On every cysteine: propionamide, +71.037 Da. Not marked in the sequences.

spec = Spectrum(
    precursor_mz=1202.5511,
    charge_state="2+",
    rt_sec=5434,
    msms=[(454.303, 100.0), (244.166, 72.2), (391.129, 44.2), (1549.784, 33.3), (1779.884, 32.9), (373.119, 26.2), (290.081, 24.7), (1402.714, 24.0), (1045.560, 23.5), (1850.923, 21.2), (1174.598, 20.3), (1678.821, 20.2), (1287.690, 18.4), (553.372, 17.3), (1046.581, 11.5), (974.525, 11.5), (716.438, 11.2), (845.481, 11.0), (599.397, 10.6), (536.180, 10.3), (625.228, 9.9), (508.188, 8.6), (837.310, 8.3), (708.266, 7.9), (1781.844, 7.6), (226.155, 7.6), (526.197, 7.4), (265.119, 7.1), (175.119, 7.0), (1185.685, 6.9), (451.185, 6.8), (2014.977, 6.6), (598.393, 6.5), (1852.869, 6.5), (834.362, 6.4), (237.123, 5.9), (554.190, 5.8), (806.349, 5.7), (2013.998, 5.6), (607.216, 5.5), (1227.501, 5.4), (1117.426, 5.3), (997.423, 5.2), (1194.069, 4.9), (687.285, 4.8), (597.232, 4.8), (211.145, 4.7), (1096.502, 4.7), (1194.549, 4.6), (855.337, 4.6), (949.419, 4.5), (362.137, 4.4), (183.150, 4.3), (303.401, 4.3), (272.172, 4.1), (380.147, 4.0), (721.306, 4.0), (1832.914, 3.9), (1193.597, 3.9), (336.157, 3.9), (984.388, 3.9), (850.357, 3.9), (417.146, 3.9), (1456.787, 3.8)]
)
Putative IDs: {"CDTYATEFDLEAEEYVPLPK": "firm"}
PTMs: only the fixed ones; Chemical formula: C108H158N22O38S; Share of listed intensity explained: 81%; Cleavages seen: 16 of 19; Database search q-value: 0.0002; Taxon: Homo sapiens; Measured neutral mass: 2403.088 Da; Stretches of unproven order: C1-D2, P17-L18, P19-K20
Interpreted peaks:
183.150 → int(PL-CO)
211.145 → int(PL)
226.155 → y2-H2O
237.123 → int(TY-CO)
244.166 → y2
265.119 → int(TY)
290.081 → b2
336.157 → int(TYA)
362.137 → int(DTY-H2O)
373.119 → b3-H2O
380.147 → int(DTY)
391.129 → b3
451.185 → int(DTYA)
454.303 → y4
526.197 → a4
536.180 → b4-H2O
553.372 → y5
554.190 → b4
597.232 → a5
607.216 → b5-H2O
625.228 → b5
708.266 → b6-H2O
716.438 → y6
837.310 → b7-H2O
845.481 → y7
974.525 → y8
984.388 → b8-H2O
1045.560 → y9
1117.426 → b9
1174.598 → y10
1287.690 → y11
1402.714 → y12
1549.784 → y13
1678.821 → y14
1779.884 → y15
1832.914 → y16-H2O
1850.923 → y16
2013.998 → y17

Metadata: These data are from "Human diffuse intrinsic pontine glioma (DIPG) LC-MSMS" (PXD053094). Taxon: Homo sapiens. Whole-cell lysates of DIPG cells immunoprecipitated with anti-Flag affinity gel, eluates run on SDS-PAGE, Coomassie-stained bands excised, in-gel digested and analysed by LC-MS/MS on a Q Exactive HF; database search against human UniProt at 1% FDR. The sample: material: anti-Flag immunoprecipitate from whole-cell lysate; extract: Flag affinity pull-down, SDS-PAGE gel bands. The protein sample was treated with trypsin for digestion. Peptides were fragmented with HCD and the spectra were recorded on Q Exactive HF.